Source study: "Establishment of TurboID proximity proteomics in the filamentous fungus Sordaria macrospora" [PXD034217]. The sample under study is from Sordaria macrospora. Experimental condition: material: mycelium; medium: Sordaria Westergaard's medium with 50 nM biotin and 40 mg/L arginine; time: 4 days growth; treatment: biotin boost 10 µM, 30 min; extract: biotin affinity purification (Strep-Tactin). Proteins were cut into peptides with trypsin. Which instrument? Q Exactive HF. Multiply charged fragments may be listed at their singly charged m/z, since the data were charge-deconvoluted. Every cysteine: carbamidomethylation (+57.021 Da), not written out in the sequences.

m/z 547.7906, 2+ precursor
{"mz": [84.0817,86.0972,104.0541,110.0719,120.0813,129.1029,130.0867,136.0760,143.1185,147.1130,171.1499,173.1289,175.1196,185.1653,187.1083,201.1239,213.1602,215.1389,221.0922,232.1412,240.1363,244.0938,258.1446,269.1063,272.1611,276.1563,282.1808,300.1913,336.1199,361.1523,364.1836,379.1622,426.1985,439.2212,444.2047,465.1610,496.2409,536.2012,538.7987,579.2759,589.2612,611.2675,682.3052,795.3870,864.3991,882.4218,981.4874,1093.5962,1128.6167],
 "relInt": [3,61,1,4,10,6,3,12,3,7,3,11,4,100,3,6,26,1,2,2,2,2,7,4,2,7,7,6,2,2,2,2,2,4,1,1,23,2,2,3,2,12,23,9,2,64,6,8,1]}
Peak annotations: 147.1130 y1 +K, 276.1563 y2 +E, 439.2212 y3 +Y, 496.2409 y4 +G, 611.2675 y5 +D, 682.3052 y6 +A, 795.3870 y7 +L, 882.4218 y8 +S, 981.4874 y9 +V, 213.1602 b2 +LV, 300.1913 b3 +S, 129.1029 y1-H2O, 130.0867 y1-NH3, 258.1446 y2-H2O, 282.1808 b3-H2O, 185.1653 a2, 173.1289 SL-CO internal, 187.1083 VS internal, 201.1239 SL internal, 221.0922 GY internal, 244.0938 ADG internal, 272.1611 SLA internal, 336.1199 DGY internal, 465.1610 DGYE internal, 84.0817 immonium K-NH3, 86.0972 immonium L/I, 136.0760 immonium Y
Peptide: LVSLADGYEK
Confidence: confident, 99%
Formula: C49H79N11O17 | Calculated mass: 1093.5655 Da | Matched intensity: 87% | Backbone bonds with an ion: 9 of 9 | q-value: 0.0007 | Source protein: MPN domain-containing protein (SMACR_01502, A0A8S8ZL55) | Location: 249-258 | Organism: Sordaria macrospora | Precursor neutral mass: 1093.567 Da